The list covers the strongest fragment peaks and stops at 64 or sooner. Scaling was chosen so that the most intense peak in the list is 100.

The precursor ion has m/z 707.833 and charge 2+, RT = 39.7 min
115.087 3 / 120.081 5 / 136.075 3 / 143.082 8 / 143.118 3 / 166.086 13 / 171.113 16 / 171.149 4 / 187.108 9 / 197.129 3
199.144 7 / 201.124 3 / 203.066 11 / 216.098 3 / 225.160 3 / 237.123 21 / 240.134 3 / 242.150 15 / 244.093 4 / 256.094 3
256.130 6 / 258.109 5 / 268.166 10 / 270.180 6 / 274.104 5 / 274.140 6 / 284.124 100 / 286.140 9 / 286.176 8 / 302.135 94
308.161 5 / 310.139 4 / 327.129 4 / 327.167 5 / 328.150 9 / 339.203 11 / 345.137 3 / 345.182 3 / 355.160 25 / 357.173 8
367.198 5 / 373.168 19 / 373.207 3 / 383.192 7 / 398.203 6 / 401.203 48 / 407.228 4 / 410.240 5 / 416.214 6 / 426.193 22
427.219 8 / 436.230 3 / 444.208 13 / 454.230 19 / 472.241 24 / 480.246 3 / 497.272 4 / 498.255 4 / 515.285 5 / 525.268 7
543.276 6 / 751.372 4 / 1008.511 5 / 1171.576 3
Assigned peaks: 436.230 is y3 +FNR | 751.372 is y6 +ISD | 1008.511 is y9 +GSI | 1171.576 is y10 +Y | 244.093 is b2 +NE | 216.098 is a2 | 120.081 is imm(F) | 136.075 is imm(Y)
Call: NEYGSIISDFNR, fairly high
Modifications: none
Calculated monoisotopic mass: 1413.6525 Da
Share of listed intensity explained: 4%
Backbone bonds with an ion: 4 of 11
Source protein: Nuclear cap-binding protein complex subunit 1 (STO1, P34160)
Residues: 622-633
Taxon: Saccharomyces cerevisiae
Neutral mass: 1413.651 Da

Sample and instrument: In terms of species, the sample is from Saccharomyces cerevisiae. The sample: material: affinity-purified protein complexes from cell lysate; medium: YPD rich medium; time: grown to OD600 1.0; extract: anti-FLAG or IgG bead affinity purification, on-bead trypsin digest. For digestion, trypsin was used. Fragmentation: HCD; instrument: Q Exactive HF.